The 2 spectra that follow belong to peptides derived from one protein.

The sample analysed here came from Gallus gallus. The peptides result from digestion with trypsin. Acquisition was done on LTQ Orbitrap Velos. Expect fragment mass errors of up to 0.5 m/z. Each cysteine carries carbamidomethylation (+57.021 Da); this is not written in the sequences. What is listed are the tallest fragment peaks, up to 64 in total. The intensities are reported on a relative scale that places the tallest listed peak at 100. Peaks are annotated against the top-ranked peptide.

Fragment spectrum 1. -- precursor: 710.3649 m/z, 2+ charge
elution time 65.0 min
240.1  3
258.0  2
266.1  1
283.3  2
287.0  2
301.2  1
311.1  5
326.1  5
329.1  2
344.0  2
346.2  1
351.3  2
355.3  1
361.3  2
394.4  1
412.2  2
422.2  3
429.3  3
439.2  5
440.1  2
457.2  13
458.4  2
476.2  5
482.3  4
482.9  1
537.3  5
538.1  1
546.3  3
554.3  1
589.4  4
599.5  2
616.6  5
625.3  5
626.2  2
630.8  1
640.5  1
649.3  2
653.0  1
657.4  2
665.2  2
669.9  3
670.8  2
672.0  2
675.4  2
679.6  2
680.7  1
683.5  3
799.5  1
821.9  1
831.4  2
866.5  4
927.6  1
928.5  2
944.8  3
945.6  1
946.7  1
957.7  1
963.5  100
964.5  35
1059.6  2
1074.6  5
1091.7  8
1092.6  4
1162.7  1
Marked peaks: y3+ +SVR 361.3; y4+ +D 476.2; y5+ +L 589.4; y7+ +YN 866.5; y8+ +P 963.5; y8++ 482.3; y9+ +Q 1091.7; y9++ 546.3; y11++ +SA 625.3; b4+ 329.1; b5+ +Q 457.2; b6+ +P 554.3; b10+ 1059.6; y9-NH3+ 1074.6; b3-H2O+ 240.1; b5-H2O+ 439.2; b6-NH3+ 537.3; a5+ 429.3; b5+ 13C 458.4; b6-NH3+ 13C 538.1; y8+ 13C 964.5; y9+ 13C 1092.6
Peptide call: GLSAQPYNLDSVR
Certainty: very strong, 99%
Next best: none found

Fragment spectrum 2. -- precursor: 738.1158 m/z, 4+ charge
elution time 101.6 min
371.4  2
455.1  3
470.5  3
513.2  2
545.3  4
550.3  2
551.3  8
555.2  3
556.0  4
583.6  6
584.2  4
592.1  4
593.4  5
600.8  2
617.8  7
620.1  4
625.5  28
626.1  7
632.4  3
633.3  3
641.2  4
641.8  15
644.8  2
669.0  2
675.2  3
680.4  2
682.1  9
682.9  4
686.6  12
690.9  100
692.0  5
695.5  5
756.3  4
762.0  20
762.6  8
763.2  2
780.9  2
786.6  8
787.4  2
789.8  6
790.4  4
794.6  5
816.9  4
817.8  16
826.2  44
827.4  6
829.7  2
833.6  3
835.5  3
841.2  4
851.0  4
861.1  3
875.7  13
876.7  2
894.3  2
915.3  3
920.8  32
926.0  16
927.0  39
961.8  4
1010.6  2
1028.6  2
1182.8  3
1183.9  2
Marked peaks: y11++ 625.5; y13++ +CL 762.0; y14++ +Q 826.2; y14+++ 551.3; y15++ +V 875.7; y16++ +T 926.0; y21+++ 786.6; b6+ 756.3; y12++ or y6+ 682.1
Peptide call: ATPCYYGNTATVQCLPEGHFVLVVPR
Certainty: very strong, 99%
Next best: none found

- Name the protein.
  Zona pellucida glycoprotein 1 (ZP1, A0A8V0Z7G6).

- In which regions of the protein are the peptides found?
  ATPCYYGNTATVQCLPEGHFVLVVPR (679-704), GLSAQPYNLDSVR (705-717).

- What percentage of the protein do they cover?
  39 out of 1100 residues (4%).